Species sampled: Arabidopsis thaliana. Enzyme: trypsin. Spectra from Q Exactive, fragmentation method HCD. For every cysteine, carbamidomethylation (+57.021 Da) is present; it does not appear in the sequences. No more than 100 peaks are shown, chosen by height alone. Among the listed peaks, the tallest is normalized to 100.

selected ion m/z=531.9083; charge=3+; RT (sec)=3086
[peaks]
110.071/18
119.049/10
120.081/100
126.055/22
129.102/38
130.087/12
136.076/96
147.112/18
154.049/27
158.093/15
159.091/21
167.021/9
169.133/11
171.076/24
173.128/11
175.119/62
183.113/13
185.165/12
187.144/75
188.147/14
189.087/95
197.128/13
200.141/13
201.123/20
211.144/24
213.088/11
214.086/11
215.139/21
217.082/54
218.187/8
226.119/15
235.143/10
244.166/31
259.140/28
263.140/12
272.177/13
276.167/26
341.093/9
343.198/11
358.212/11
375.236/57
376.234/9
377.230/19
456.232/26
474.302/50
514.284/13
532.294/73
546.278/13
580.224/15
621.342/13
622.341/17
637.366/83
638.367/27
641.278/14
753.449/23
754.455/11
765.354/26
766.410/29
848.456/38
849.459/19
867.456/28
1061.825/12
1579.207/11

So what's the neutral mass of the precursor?
1592.703 Da, where the mass equals 3 times (m/z − 1.00728).

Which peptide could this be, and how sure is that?
1. SETDFM[Oxidation]TEYVVTR (confident, 99%)

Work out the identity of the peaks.
120.081 imm. F, 136.076 imm. Y, 189.087 a2, 637.366 y5, 175.119 y1, 375.236 y3, 217.082 b2, 474.302 y4, 766.410 y6, 867.456 y7, 259.140 y2-NH3, 638.367 y5+i, 276.167 y2, 201.123 int VT, 158.093 y1-NH3, 580.224 b5, 183.113 int VT-H2O, 263.140 int YV, 358.212 y3-NH3, 173.128 int VT-CO, 235.143 int YV-CO

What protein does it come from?
Mitogen-activated protein kinase 4 (MPK4, Q39024), residues 195 to 207; number of other genes with the same peptide: 4.